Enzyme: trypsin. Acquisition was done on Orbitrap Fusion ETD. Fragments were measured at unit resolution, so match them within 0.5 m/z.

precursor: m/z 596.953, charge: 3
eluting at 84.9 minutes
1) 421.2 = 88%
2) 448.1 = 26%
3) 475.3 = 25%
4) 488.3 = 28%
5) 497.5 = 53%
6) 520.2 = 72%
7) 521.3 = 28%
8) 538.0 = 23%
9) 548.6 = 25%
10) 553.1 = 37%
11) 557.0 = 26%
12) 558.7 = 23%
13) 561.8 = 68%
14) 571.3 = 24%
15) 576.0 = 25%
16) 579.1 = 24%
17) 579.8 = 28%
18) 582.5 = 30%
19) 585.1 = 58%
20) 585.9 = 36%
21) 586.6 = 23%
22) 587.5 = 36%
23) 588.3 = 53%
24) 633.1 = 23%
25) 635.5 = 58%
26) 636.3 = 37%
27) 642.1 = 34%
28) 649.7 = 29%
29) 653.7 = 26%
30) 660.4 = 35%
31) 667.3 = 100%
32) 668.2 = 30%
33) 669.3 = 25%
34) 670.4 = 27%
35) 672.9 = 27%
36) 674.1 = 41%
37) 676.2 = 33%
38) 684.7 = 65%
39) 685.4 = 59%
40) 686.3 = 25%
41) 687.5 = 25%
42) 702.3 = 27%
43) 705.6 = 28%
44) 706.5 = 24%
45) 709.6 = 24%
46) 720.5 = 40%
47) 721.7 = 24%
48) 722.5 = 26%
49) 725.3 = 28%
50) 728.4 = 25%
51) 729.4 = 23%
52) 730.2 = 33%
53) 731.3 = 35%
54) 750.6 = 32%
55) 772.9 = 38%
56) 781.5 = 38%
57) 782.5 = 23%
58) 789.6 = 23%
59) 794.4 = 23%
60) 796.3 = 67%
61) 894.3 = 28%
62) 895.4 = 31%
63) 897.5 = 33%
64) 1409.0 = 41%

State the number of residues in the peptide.
Residue count: 15.

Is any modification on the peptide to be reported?
Nope.

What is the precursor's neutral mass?
1787.837 Da = 3 × (m/z − 1.00728).

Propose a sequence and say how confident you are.
LMFNSPGFVEFVMDR [99%]

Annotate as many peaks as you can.
421.2 y3, 448.1 y7²⁺ or b8²⁺, 488.3 b9-H2O²⁺ or b4-H2O, 497.5 b9²⁺, 520.2 y4, 521.3 y4 13C, 561.8 b10²⁺, 635.5 b11²⁺, 642.1 y11²⁺, 667.3 y5, 668.2 y5 13C, 684.7 b12²⁺, 750.6 b13²⁺, 772.9 y13²⁺, 796.3 y6, 894.3 b8, 895.4 y7

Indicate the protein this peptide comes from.
26S proteasome non-ATPase regulatory subunit 5 (Psmd5, Q8BJY1), residues 430 to 444.

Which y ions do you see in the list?
y3, y4, y5, y6, y7, y11 and y13.